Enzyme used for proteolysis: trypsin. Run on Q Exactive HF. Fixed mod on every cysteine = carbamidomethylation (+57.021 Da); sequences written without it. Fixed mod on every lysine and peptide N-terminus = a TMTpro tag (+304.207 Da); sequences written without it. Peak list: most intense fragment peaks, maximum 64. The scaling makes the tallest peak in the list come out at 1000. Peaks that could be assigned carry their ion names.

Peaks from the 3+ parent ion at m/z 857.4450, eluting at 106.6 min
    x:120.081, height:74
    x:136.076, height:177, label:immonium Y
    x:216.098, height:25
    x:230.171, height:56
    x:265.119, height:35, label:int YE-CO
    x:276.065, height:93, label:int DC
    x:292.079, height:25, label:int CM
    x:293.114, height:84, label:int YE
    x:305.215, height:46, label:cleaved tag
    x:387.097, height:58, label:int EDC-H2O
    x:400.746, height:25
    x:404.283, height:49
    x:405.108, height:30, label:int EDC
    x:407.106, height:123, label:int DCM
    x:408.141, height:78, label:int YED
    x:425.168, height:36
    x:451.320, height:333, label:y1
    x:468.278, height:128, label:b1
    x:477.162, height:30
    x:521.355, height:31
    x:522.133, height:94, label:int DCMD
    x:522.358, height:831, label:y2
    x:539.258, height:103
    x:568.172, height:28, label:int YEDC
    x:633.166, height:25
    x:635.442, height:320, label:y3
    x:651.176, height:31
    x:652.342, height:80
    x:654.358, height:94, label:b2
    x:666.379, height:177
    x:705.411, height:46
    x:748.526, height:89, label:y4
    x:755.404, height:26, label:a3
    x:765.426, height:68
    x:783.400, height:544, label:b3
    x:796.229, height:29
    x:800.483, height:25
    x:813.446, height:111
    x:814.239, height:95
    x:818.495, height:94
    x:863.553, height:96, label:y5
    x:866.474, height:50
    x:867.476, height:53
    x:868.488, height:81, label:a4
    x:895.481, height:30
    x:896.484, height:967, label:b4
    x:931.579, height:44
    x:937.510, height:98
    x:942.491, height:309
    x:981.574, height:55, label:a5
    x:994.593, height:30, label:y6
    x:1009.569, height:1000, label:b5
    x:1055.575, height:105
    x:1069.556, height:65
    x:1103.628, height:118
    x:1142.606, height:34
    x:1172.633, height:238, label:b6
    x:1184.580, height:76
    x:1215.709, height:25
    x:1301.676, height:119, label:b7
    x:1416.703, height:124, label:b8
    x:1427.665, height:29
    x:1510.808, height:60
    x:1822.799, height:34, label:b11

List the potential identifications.
1. YWELIYEDCMDLIAK, secure

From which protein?
Citrate synthase, mitochondrial (Cs, Q8VHF5), residues 194 to 208 (other genes whose proteins hold it: 2).

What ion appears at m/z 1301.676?
The ion b7 gives the peak at m/z 1301.676; it corresponds to the first 7 residues (YWELIYE), charge 1+.

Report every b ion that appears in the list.
b1, b2, b3, b4, b5, b6, b7, b8 and b11.

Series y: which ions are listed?
y1, y2, y3, y4, y5 and y6.